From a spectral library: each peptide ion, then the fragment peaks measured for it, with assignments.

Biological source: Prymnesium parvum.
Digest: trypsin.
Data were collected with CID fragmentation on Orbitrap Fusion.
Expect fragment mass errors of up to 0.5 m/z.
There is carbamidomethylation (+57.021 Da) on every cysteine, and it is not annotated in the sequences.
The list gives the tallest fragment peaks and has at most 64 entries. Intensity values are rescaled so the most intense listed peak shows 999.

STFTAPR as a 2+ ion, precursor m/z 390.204
129.13	150	?
130.08	30	?
143.14	53	?
147.10	36	?
157.10	162	y1-H2O
161.15	66	a2
187.14	49	?
189.12	227	b2
199.17	62	?
200.15	32	?
204.14	25	?
215.14	26	?
216.16	33	?
217.15	234	?
218.14	110	?
219.19	42	?
227.17	48	?
228.17	30	?
234.16	57	?
237.15	30	?
245.17	116	?
246.17	78	?
247.14	32	?
265.17	45	?
272.19	48	y2
276.19	25	?
287.14	25	?
291.21	42	?
296.17	107	y5²⁺
298.13	38	?
304.17	51	?
311.66	69	?
312.21	41	?
318.12	103	b3-H2O
325.76	78	?
326.31	35	?
333.15	37	?
333.76	25	?
336.21	41	b3
343.19	89	y3
365.71	57	?
372.18	139	?
375.21	31	?
376.22	43	?
380.61	75	?
381.26	999	parent-H2O²⁺
437.26	65	b4
444.34	176	y4
475.25	49	?
515.39	73	?
533.31	218	?
534.29	313	?
535.28	120	?
551.25	82	?
552.28	97	?
553.33	61	?
563.36	48	?
564.38	56	?
591.38	409	y5
622.32	347	?
623.26	146	?
646.38	35	?
647.47	171	?
648.41	62	?
Confidence in the match: 0.85

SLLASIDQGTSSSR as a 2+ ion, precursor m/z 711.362
262.14	70	y2
269.16	33	?
314.22	254	b3
315.18	48	?
349.15	184	y3
357.34	55	a4
367.18	51	b4-H2O
383.24	49	?
385.23	247	b4
386.22	42	b4 isotope
436.24	482	y4
437.18	48	y4 isotope
454.29	88	b5-H2O
472.29	129	b5
496.13	133	?
537.28	99	y5
538.29	36	y5 isotope
539.39	36	?
549.33	104	?
550.34	35	?
557.30	157	a6
567.34	419	b6-H2O
568.23	104	b6-H2O isotope
585.46	162	b6
594.32	445	y6
595.54	46	?
602.30	55	?
602.78	39	?
611.32	281	y12²⁺
611.87	179	?
693.40	156	?
693.88	71	?
700.44	135	b7
701.40	34	b7 isotope
702.35	465	parent-H2O²⁺
702.90	370	?
703.51	46	?
722.40	261	y7
723.31	72	y7 isotope
810.25	46	?
810.63	41	?
811.42	65	b8-NH3
828.43	139	b8
837.40	999	y8
838.33	275	y8 isotope
866.49	81	?
885.55	44	b9
950.51	332	y9
951.55	114	y9 isotope
960.40	38	?
968.56	109	b10-H2O
969.65	38	?
986.58	136	b10
987.56	39	b10 isotope
1008.40	50	?
1019.42	35	y10-H2O
1037.53	667	y10
1038.49	313	y10 isotope
1055.50	56	b11-H2O
1073.66	78	b11
1108.50	338	y11
1109.54	167	y11 isotope
1221.64	95	y12
1222.38	34	?
Confidence in the match: 0.99

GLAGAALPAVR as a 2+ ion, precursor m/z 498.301
171.20	74	b2
175.11	47	y1
185.15	30	?
197.10	29	?
201.09	29	?
213.21	92	?
219.05	57	?
233.21	25	?
242.15	75	b3
261.24	32	?
267.11	127	?
268.17	24	?
271.17	69	a4
272.13	40	?
295.13	129	?
299.25	58	b4
342.21	130	a5
370.18	550	b5
370.90	28	?
384.12	46	?
385.28	37	?
395.26	102	?
396.25	45	?
402.26	38	?
408.23	30	?
412.27	24	?
413.24	320	y9²⁺
441.30	549	b6
442.29	999	y4
453.23	29	?
476.48	31	?
479.42	24	?
480.11	95	?
481.20	36	?
483.34	26	?
484.06	25	?
488.76	137	?
489.32	309	parent-H2O²⁺
492.29	42	?
516.27	62	?
526.31	47	a7
536.39	46	b7-H2O
554.32	846	b7
555.38	680	y5
582.38	249	?
583.27	112	?
587.34	63	?
588.31	41	?
602.36	33	?
626.42	735	y6
627.12	24	?
639.85	24	?
654.39	27	?
654.81	26	?
697.50	130	y7
700.44	184	?
701.47	97	?
734.33	24	?
754.47	234	y8
767.55	39	?
782.50	120	?
783.49	49	?
821.45	68	b10
825.54	106	y9
Confidence in the match: 0.99

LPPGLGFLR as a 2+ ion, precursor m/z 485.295
167.17	15	?
183.15	144	a2
201.16	54	?
211.16	251	b2
244.04	22	?
254.08	14	?
255.22	12	?
274.28	15	?
308.25	21	b3
327.07	12	?
380.18	153	y7²⁺
380.72	20	?
381.26	31	?
382.66	14	?
383.40	15	?
393.30	19	?
403.10	12	?
413.10	20	?
414.94	12	?
428.75	299	y8²⁺
429.52	20	?
430.26	13	?
435.14	21	?
435.49	12	?
439.15	16	?
441.18	12	?
449.12	18	?
449.45	14	?
458.30	15	?
462.76	22	?
467.27	56	?
467.73	14	?
468.19	16	?
470.51	13	?
473.01	17	?
475.68	14	?
476.25	107	parent-H2O²⁺
476.59	27	?
478.18	33	?
478.81	39	?
479.19	27	?
492.24	51	y4
528.41	13	?
540.39	12	?
542.32	14	?
566.40	16	?
567.26	21	?
641.27	19	?
662.45	35	y6
670.71	18	?
676.30	12	?
714.38	44	?
715.43	17	?
723.39	18	?
726.43	68	?
756.42	16	?
759.52	999	y7
768.45	65	?
769.60	23	?
795.37	13	?
855.23	23	?
855.63	31	?
856.66	29	?
894.24	12	?
Confidence in the match: 0.99

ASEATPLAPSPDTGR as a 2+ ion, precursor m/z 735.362
235.21	51	?
253.17	100	?
270.10	26	b3-H2O
288.12	72	b3
313.16	26	?
333.14	76	y3
336.21	25	?
353.23	74	?
354.17	25	?
371.04	37	?
397.17	25	?
398.28	25	?
414.18	37	?
416.12	28	?
424.16	150	?
425.11	43	?
442.25	218	b5-H2O
443.17	113	?
460.21	268	b5
461.22	116	?
484.33	43	?
506.24	25	?
545.27	42	y5
556.70	38	?
620.75	30	?
623.40	28	?
635.36	39	?
638.45	25	?
652.36	58	b7-H2O
653.35	60	?
654.55	25	?
670.44	82	b7
671.34	86	?
671.86	25	?
672.58	41	?
688.16	27	?
700.35	25	?
705.48	39	?
706.12	26	?
706.49	27	?
713.58	61	?
718.00	68	?
718.44	137	?
719.49	59	?
723.35	233	b8-H2O
724.33	177	?
725.20	25	?
726.86	240	?
727.37	180	?
729.39	643	y7
730.38	520	?
731.33	96	?
742.40	46	?
800.39	174	y8
801.41	179	?
802.64	27	?
814.52	28	?
1010.56	365	y10
1010.99	31	?
1011.54	999	?
1012.13	52	?
1012.53	221	?
1111.59	27	y11
1112.60	64	?
Confidence in the match: 0.99